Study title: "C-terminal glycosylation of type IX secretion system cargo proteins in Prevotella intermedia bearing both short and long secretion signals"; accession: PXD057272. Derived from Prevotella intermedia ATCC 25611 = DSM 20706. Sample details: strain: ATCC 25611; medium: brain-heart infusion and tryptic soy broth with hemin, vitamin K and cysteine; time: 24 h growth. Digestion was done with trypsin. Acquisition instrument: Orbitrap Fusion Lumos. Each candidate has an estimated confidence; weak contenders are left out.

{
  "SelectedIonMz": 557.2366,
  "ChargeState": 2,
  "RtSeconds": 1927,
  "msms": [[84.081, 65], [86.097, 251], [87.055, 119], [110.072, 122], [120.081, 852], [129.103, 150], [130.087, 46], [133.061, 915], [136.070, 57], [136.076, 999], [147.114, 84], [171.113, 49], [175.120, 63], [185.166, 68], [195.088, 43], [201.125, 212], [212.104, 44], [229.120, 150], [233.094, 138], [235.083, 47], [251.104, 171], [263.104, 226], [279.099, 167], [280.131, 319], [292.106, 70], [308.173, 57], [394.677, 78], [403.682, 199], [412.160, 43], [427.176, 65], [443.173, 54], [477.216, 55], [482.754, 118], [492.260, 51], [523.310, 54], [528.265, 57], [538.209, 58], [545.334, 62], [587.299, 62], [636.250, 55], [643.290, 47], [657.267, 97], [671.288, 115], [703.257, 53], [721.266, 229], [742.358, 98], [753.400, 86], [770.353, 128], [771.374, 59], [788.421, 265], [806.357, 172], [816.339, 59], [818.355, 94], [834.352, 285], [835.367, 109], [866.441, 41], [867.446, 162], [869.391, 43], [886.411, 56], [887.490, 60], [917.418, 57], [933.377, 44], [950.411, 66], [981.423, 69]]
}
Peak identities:
133.061  y1
280.131  y2
587.299  y5
950.411  y8
279.099  b2
721.266  b6
834.352  b7
981.423  b8
263.104  y2-17
818.355  y7-17
886.411  y8-64
933.377  y8-17
657.267  b6-64
703.257  b6-18
770.353  b7-64
816.339  b7-18
917.418  b8-64
251.104  a2
806.357  a7
171.113  internal GI
195.088  internal HG
308.173  internal HGI
443.173  internal TM[Oxidation]HG
86.097  Imm-L/I
87.055  Imm-N
110.072  Imm-H
120.081  Imm-F
136.076  Imm-Y
Plausible peptides:
* YDTM[Oxidation]HGIFN | 0.99
Mods: oxidation on M4 | Formula: C49H68N12O16S | Calculated monoisotopic mass: 1112.4597 Da | Matched intensity: 65% | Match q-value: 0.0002 | Measured neutral mass: 1112.459 Da